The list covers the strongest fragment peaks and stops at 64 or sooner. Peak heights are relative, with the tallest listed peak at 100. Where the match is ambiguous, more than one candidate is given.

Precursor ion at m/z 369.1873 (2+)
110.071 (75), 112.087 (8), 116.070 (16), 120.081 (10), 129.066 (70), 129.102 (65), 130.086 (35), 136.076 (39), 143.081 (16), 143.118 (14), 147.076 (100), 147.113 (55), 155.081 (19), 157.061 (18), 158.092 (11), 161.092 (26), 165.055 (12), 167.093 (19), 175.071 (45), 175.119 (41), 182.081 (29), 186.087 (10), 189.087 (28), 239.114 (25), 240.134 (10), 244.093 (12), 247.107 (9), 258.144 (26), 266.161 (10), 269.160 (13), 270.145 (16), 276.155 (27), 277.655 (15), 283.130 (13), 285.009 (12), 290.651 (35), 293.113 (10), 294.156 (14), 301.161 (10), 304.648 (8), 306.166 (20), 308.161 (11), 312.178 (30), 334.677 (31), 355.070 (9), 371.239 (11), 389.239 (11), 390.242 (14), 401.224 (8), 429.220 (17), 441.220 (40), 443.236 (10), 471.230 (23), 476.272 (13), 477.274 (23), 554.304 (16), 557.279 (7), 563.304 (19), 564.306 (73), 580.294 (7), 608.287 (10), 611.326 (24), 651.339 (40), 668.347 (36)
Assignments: 147.113 y1 +K; 276.155 y2 +E; 389.239 y3 +L; 476.272 y4 +S; 563.304 y5 +S; 175.071 b2 +SS; 129.102 y1-H2O; 130.086 y1-NH3; 258.144 y2-H2O; 157.061 b2-H2O; 244.093 b3-H2O; 147.076 a2
Plausible peptides:
- SSSSLEK | 98%
Mods: none | Molecular formula: C29H52N8O14 | Calculated mass: 736.3603 Da | Error: -0.3 ppm | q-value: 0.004

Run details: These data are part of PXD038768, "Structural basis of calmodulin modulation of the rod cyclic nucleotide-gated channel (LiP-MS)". This one is from Bos taurus. Recorded for this sample: material: rod outer segment membranes. The peptides result from digestion with trypsin. Instrument: Orbitrap Exploris 480, HCD.